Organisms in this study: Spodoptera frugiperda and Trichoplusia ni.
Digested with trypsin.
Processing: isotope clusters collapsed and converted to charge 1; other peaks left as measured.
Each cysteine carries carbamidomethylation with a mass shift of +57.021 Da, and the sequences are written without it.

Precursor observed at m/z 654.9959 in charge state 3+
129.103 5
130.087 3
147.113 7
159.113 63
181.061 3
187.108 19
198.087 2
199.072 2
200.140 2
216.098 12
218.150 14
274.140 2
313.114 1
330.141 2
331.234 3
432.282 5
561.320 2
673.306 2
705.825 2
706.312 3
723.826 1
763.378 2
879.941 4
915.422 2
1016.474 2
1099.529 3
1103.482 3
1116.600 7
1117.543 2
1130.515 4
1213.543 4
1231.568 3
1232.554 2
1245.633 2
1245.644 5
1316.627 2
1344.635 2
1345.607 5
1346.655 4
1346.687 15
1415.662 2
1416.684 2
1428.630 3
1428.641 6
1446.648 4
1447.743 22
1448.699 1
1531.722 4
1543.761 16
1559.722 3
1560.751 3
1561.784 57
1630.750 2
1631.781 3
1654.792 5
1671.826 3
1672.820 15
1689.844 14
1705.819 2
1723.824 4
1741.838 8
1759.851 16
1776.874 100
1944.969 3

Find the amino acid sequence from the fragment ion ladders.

The neutral mass calculated from the precursor m/z 654.9959 and charge 3+ is 1961.966 Da.

The y ions, taken from the C-terminus, build up from water plus a proton (19.018):
y1 147.113: +128.095 = K
y2 218.150: +71.037 = A
y3 331.234: +113.084 = L/I
y4 432.282: +101.048 = T
y5 561.320: +129.038 = E
y ion 1116.600: +555.280 = residues left unassigned
y ion 1245.644: +129.044 = E
y ion 1346.687: +101.043 = T
y ion 1447.743: +101.056 = T
y ion 1561.784: +114.041 = N
y ion 1689.844: +128.060 = Q
y ion 1776.874: +87.030 = S
From the final y ion to the whole peptide (MH+): 186.10 = a gap, perhaps W, or S + V

The b-ion series, read from the N-terminus, with a start of 1.007 (one proton):
b2 187.108: +186.101 = a gap, perhaps S + V
b3 274.140: +87.032 = S

From these steps alone: {186.101}SQNTTE{555.280}ETLAK. Each L may be isoleucine.

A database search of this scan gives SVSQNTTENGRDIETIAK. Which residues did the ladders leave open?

186.101: SV, 186.100 by calculation
555.280: NGRDI, 555.277 by calculation
The peptide's calculated mass is 1961.965 Da.

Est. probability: 0.99
Matched peaks:
| m/z | ion |
|---|---|
| 129.10 | y1-H2O |
| 130.09 | y1-NH3 |
| 147.11 | y1 |
| 159.11 | a2 |
| 187.11 | b2 |
| 198.09 | int SQ-H2O |
| 200.14 | y2-H2O |
| 216.10 | int SQ |
| 218.15 | y2 |
| 274.14 | b3 |
| 330.14 | int SQN |
| 331.23 | y3 |
| 432.28 | y4 |
| 561.32 | y5 |
| 879.94 | y16-H2O++ |
| 1116.60 | y10 |
| 1245.64 | y11 |
| 1346.69 | y12 |
| 1447.74 | y13 |
| 1543.76 | y14-H2O |
| 1561.78 | y14 |
| 1671.83 | y15-H2O |
| 1672.82 | y15-NH3 |
| 1689.84 | y15 |
| 1759.85 | y16-NH3 |
| 1776.87 | y16 |